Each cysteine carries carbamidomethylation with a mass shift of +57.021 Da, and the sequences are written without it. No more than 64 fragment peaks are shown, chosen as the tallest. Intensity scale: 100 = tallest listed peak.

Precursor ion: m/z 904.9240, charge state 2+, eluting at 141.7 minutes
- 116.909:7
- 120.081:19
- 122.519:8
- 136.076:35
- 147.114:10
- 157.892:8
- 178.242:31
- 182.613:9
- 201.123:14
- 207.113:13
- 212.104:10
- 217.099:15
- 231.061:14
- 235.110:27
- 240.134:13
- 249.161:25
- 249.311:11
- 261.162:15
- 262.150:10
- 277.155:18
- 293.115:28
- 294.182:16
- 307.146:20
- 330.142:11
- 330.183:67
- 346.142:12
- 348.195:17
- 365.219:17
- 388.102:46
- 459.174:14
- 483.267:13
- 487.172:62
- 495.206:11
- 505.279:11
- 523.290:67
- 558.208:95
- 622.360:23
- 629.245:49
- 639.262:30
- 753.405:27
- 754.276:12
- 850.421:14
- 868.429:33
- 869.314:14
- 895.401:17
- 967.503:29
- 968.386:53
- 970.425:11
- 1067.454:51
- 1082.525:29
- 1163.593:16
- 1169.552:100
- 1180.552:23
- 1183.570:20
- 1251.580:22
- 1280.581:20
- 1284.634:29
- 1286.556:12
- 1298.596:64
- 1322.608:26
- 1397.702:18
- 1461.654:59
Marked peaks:
mz,ion
147.11,y1+
294.18,y2+
365.22,y3+
523.29,y5+
622.36,y6+
753.41,y7+
868.43,y8+
967.50,y9+
1082.53,y10+
1169.55,y11+
1298.60,y12+
1461.65,y13+
235.11,b2+
348.20,b3+
1286.56,b11+
277.16,y2-NH3+
505.28,y5-H2O+
850.42,y8-H2O+
1280.58,y12-H2O+
217.10,b2-H2O+
330.18,b3-H2O+
207.11,a2+
201.12,int(SL)
293.12,int(YE)
346.14,int(VDM)
120.08,imm(F)
136.08,imm(Y)
Leading candidate: FSLYESDVDMVGTAFK [0.99]
Formula: C82H121N17O27S
Precursor mass error: -0.2 ppm
Bonds covered: 13 of 15
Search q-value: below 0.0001
Observed mass: 1807.833 Da

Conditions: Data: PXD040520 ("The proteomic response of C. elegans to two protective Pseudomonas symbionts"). The sample comes from Caenorhabditis elegans. Enzyme used for proteolysis: trypsin. Instrument = Orbitrap Fusion Lumos; fragmentation = HCD.